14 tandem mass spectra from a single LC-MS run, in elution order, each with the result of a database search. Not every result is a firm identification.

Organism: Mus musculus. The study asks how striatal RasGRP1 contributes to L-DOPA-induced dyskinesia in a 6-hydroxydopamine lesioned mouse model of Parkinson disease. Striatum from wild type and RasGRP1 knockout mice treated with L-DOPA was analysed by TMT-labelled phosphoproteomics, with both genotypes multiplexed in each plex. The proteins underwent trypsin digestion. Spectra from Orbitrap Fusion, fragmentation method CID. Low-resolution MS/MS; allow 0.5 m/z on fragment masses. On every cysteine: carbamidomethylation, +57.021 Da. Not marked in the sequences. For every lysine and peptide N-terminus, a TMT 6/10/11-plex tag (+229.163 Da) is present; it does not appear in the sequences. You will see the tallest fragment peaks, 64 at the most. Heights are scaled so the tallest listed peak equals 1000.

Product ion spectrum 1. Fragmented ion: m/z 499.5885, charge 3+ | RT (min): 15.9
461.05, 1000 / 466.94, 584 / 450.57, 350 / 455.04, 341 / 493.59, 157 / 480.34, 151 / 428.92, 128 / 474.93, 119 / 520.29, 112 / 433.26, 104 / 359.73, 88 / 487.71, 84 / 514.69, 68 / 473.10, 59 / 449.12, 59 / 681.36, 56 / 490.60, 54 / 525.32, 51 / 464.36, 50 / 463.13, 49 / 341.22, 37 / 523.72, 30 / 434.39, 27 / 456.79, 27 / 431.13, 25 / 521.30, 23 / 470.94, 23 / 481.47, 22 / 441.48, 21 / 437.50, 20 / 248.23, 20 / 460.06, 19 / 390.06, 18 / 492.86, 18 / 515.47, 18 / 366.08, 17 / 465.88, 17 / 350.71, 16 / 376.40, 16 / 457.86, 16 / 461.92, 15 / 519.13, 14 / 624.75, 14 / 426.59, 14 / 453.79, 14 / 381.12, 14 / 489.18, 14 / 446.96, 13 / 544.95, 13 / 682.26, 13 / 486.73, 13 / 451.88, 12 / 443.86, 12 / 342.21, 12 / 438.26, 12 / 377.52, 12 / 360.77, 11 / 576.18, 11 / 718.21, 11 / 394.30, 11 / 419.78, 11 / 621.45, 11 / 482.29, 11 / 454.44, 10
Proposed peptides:
#1 HSASS[Phospho]PTSGK, strong, 90%
#2 HSAS[Phospho]SPTSGK, very weak, 10%
Same sequence; the site is what is uncertain.
Error: -0.1 ppm; Source protein: E3 ubiquitin-protein ligase SH3RF2 (Sh3rf2, Q8BZT2); Residues: 661-670
Peak labels, assuming the first:
  341.22 b5-H3PO4 2+
  359.73 y5 2+
  433.26 y2
  434.39 y2 isotope
  466.94 precursor-H3PO4 3+
  480.34 b7-H2O 2+
  493.59 precursor-H2O 3+
  520.29 y3
  521.30 y3 isotope
  525.32 b3
  681.36 b5-H3PO4
  682.26 b5-H3PO4 isotope

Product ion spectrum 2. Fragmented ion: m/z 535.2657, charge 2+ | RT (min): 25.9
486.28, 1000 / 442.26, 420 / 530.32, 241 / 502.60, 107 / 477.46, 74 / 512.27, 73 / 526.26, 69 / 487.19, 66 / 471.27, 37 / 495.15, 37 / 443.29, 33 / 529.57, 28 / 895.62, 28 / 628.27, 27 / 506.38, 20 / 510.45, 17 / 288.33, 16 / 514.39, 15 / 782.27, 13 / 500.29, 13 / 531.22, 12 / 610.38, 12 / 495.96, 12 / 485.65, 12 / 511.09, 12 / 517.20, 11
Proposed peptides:
#1 S[Phospho]GSSPGLR, weak, 50%
#2 SGSS[Phospho]PGLR, very weak, 25%
#3 SGS[Phospho]SPGLR, very weak, 20%
Same sequence; the site is what is uncertain.
Source protein: Serine/arginine repetitive matrix protein 2 (Srrm2, Q8BTI8); Residues: 1397-1404
Peak labels, assuming the first:
  442.26 y4
  443.29 b3-H3PO4
  486.28 precursor-H3PO4 2+
  512.27 y5-NH3
  526.26 precursor-H2O 2+
  529.57 y5
  530.32 b4-H3PO4
  531.22 b4-H3PO4 isotope
  628.27 b4
  895.62 b7

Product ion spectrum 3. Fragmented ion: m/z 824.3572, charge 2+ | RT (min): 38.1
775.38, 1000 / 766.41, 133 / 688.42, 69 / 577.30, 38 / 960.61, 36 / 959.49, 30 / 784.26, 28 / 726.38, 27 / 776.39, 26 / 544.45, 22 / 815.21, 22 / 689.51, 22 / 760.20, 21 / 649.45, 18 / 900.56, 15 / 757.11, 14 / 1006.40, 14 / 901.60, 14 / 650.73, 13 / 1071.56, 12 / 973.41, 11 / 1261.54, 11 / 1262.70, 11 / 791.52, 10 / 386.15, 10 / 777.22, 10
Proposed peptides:
#1 SASS[Phospho]GAEGDVSSER, very weak, 20%
#2 S[Phospho]ASSGAEGDVSSER, very weak, 20%
#3 SAS[Phospho]SGAEGDVSSER, very weak, 15%
Same sequence; the site is what is uncertain.
Peak labels, assuming the first:
  544.45 b4-H3PO4
  577.30 y5
  775.38 precursor-H3PO4 2+
  815.21 precursor-H2O 2+
  973.41 b9-H3PO4

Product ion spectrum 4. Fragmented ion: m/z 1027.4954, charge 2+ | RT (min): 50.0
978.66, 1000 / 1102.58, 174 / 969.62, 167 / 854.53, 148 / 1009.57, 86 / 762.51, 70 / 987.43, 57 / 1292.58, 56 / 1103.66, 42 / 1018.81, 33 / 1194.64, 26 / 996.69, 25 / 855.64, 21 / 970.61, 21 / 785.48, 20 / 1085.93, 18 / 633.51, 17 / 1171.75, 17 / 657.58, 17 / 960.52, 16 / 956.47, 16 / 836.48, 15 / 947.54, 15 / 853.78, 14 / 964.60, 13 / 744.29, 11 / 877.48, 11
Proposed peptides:
#1 PTTQQS[Phospho]PQDEQEK, very strong, 99%
Error: -0.4 ppm; Source protein: Vacuolar protein sorting-associated protein 35 (Vps35, Q9EQH3); Residues: 2-14
Peak labels:
  762.51 y4
  785.48 b5
  854.53 b6-H3PO4
  855.64 b6-H3PO4 isotope
  877.48 y5
  978.66 precursor-H3PO4 2+
  987.43 y6-H2O
  1102.58 y7
  1103.66 y7 isotope
  1194.64 b9-H3PO4
  1292.58 b9

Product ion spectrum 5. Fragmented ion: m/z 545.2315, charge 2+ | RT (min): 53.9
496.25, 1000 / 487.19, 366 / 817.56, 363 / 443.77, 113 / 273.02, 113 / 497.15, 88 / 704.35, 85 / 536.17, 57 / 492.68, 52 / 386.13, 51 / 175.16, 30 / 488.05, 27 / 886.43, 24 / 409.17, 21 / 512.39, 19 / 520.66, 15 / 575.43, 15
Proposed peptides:
#1 TDEEIS[Phospho]S, strong, 95%
Error: +0.6 ppm; Source protein: Syntaxin-binding protein 1 (Stxbp1, O08599); Residues: 588-594
Peak labels:
  175.16 y2-H3PO4
  273.02 y2
  386.13 y3
  496.25 precursor-H3PO4 2+
  536.17 precursor-H2O 2+
  575.43 b3
  704.35 b4
  817.56 b5
  886.43 b6-H3PO4

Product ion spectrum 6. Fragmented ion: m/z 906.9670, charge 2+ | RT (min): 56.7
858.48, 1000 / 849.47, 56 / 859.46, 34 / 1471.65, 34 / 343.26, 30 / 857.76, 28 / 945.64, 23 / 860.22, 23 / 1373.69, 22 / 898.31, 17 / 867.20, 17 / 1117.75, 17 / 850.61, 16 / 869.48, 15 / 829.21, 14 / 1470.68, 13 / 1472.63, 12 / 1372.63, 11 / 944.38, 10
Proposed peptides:
#1 KS[Phospho]DAGISSADAPR, weak, 50%
#2 KSDAGISS[Phospho]ADAPR, very weak, 10%
Same sequence; the site is what is uncertain.
Peak labels, assuming the first:
  343.26 y3
  869.48 b3
  1372.63 b10-H3PO4
  1470.68 b10

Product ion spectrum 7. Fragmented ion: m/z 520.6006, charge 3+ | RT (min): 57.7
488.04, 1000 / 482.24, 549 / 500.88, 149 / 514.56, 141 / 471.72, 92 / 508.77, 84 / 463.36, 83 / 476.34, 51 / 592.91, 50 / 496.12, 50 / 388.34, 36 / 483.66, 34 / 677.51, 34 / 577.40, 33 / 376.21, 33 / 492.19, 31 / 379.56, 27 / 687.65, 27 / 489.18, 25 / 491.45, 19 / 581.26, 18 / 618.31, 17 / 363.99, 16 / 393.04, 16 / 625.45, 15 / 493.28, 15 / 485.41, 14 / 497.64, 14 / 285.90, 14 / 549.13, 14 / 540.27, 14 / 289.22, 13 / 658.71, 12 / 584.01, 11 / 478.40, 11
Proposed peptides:
#1 YPQS[Phospho]PTNSK, strong, 95%
Error: +0.1 ppm; Source protein: Glutamate receptor ionotropic, NMDA 2B (Grin2b, Q01097); Residues: 1281-1289
Peak labels:
  376.21 y1
  388.34 y5 2+
  463.36 y2
  471.72 y6 2+
  488.04 precursor-H3PO4 3+
  492.19 b6 2+
  514.56 precursor-H2O 3+
  577.40 y3
  592.91 b8 2+

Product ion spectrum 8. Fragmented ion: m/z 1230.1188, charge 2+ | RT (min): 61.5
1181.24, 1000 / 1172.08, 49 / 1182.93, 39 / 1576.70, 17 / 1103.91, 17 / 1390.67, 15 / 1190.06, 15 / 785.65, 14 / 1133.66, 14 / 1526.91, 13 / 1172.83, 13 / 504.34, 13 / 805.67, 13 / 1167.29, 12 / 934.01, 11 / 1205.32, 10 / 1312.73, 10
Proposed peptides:
#1 KES[Phospho]GEGAEAEGATAEGAK, strong, 90%
Error: +1.4 ppm; Source protein: Myristoylated alanine-rich C-kinase substrate (Marcks, P26645); Residues: 169-186
Peak labels:
  504.34 y3
  785.65 b3-H3PO4
  1181.24 precursor-H3PO4 2+

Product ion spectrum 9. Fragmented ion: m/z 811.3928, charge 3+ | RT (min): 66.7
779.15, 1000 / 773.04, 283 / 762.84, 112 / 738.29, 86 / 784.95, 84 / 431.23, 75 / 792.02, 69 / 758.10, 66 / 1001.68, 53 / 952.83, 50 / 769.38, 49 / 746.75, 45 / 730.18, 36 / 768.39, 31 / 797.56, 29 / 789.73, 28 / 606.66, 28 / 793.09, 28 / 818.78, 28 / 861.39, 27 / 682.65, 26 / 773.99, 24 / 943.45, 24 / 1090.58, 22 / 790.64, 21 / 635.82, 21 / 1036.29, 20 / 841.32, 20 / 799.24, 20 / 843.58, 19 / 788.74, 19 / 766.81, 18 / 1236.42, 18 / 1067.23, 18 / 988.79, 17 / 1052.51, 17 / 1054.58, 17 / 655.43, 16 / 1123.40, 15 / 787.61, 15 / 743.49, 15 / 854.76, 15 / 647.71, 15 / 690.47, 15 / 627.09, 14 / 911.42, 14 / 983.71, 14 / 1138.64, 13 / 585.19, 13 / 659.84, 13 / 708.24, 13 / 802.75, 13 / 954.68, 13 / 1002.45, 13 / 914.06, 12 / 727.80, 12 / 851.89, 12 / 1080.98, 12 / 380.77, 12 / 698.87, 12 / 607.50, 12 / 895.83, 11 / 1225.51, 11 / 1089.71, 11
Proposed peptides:
#1 QS[Phospho]SKNLLSCENSDQGAR, weak, 55%
#2 QSS[Phospho]KNLLSCENSDQGAR, weak, 40%
Same sequence; the site is what is uncertain.
Source protein: Glutamate decarboxylase 1 (Gad1, P48318); Residues: 70-86
Peak labels, assuming the first:
  431.23 y4
  606.66 b7-H3PO4 2+
  952.83 b13-H3PO4 2+
  1001.68 b13 2+
  1036.29 y9

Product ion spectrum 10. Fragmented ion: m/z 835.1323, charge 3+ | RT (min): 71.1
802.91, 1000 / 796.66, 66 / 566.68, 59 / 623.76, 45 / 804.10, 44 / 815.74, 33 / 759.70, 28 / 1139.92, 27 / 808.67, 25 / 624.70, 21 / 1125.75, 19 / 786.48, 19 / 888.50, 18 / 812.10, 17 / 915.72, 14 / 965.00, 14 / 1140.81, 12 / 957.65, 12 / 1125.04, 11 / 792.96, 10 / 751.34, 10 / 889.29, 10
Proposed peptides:
#1 KGEDS[Phospho]SDDKVVVTK, weak, 55%
#2 KGEDSS[Phospho]DDKVVVTK, very weak, 35%
Same sequence; the site is what is uncertain.
Source protein: Neurofilament medium polypeptide (Nefm, P08553); Residues: 775-788
Peak labels, assuming the first:
  566.68 y6 2+
  623.76 y7 2+
  759.70 y10-H3PO4 2+
  802.91 precursor-H3PO4 3+
  808.67 y10 2+

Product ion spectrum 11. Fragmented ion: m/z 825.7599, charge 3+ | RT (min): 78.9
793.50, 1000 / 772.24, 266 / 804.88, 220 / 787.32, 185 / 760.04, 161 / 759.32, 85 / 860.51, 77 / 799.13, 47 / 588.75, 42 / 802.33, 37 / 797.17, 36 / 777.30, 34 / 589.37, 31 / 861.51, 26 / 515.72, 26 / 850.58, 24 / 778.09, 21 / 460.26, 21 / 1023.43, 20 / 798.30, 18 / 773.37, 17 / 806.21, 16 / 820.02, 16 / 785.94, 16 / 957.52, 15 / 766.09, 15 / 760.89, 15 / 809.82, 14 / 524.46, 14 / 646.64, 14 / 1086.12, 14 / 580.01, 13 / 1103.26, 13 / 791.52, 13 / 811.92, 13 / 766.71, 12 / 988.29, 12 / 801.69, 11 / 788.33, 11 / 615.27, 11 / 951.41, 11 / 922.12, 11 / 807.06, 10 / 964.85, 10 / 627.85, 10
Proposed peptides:
#1 TVTM[Oxidation]IS[Phospho]PEDEQKGEK, strong, 95%
Error: -0.2 ppm
Peak labels:
  460.26 y4 2+
  759.32 y9 2+
  793.50 precursor-H3PO4 3+
  850.58 y11-H3PO4 2+
  860.51 b6-H3PO4
  861.51 b6-H3PO4 isotope
  1023.43 y13 2+

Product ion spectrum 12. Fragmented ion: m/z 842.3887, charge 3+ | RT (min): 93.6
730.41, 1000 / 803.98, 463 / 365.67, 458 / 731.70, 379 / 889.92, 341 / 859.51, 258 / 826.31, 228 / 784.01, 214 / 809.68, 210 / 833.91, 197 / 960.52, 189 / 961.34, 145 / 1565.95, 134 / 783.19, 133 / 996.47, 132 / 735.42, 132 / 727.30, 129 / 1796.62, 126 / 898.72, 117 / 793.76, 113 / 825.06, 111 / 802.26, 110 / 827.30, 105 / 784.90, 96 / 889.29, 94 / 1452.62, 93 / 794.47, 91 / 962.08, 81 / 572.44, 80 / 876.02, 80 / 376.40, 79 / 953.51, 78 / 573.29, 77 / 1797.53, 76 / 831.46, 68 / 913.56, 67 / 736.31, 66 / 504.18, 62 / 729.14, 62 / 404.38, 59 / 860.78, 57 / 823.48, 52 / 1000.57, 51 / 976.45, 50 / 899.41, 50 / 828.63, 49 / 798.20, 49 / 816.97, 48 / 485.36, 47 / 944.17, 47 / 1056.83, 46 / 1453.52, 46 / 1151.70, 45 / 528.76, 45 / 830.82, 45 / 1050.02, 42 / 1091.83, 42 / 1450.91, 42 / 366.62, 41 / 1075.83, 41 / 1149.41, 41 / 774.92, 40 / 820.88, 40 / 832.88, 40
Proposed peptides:
#1 SSPAYCTS[Phospho]SSDITEPEQK, weak, 40%
#2 SSPAYCTSS[Phospho]SDITEPEQK, very weak, 35%
#3 SSPAYCTSSS[Phospho]DITEPEQK, very weak, 20%
Same sequence; the site is what is uncertain.
Source protein: Ras/Rap GTPase-activating protein SynGAP (Syngap1, F6SEU4); Residues: 816-833
Peak labels, assuming the first:
  365.67 y4 2+
  404.38 b2
  572.44 b4
  730.41 y4
  735.42 b5
  736.31 b5 isotope
  783.19 b12 2+
  809.68 precursor-H3PO4 3+
  825.06 b13-H2O 2+
  833.91 b13 2+
  859.51 y5
  889.29 b14-H2O 2+
  898.72 b14 2+
  960.52 y6
  961.34 y6 isotope
  996.47 b7
  1452.62 b11
  1453.52 b11 isotope

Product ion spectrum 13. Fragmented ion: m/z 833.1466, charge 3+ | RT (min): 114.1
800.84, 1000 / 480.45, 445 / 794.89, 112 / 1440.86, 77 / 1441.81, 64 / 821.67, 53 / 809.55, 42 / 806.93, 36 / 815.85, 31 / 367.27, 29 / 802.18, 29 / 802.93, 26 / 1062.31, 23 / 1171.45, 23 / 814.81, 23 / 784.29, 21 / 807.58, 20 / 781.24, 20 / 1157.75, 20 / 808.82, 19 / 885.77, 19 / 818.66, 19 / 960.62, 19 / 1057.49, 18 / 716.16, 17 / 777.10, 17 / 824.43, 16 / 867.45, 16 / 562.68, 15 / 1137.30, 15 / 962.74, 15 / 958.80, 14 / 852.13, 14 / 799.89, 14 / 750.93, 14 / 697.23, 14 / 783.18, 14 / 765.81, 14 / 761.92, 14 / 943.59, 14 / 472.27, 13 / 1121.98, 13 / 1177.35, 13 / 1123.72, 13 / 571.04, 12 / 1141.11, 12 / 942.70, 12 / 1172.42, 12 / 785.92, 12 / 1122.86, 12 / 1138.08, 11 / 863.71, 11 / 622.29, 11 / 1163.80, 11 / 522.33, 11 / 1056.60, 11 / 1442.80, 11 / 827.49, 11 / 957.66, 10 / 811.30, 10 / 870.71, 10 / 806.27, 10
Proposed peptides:
#1 GISQTNLITTVT[Phospho]PEKK, strong, 95%
Error: +0.3 ppm
Peak labels:
  367.27 y2 2+
  480.45 y4 2+
  800.84 precursor-H3PO4 3+
  809.55 b13-H2O 2+
  1440.86 b12-H3PO4

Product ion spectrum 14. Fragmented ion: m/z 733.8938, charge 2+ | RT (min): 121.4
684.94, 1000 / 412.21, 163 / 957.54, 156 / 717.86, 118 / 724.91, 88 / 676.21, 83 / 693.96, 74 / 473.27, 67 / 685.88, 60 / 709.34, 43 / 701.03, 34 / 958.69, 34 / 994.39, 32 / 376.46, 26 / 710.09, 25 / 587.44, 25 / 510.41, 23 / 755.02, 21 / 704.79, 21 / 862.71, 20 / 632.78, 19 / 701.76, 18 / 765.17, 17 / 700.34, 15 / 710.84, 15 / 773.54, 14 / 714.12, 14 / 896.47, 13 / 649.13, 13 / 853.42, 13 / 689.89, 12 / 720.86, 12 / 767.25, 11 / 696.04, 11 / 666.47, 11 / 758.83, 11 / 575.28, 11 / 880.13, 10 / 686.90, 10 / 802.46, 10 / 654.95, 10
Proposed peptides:
#1 LS[Phospho]PSWNPK, very strong, 99%
Error: -0.4 ppm; Source protein: Autophagy-related protein 2 homolog B (Atg2b, Q80XK6); Residues: 254-261
Peak labels:
  376.46 y1
  412.21 b2-H3PO4
  473.27 y2
  510.41 b2
  587.44 y3
  676.21 b4-H2O
  684.94 precursor-H3PO4 2+
  724.91 precursor-H2O 2+
  896.47 b6-H3PO4
  957.54 y6
  958.69 y6 isotope
  994.39 b6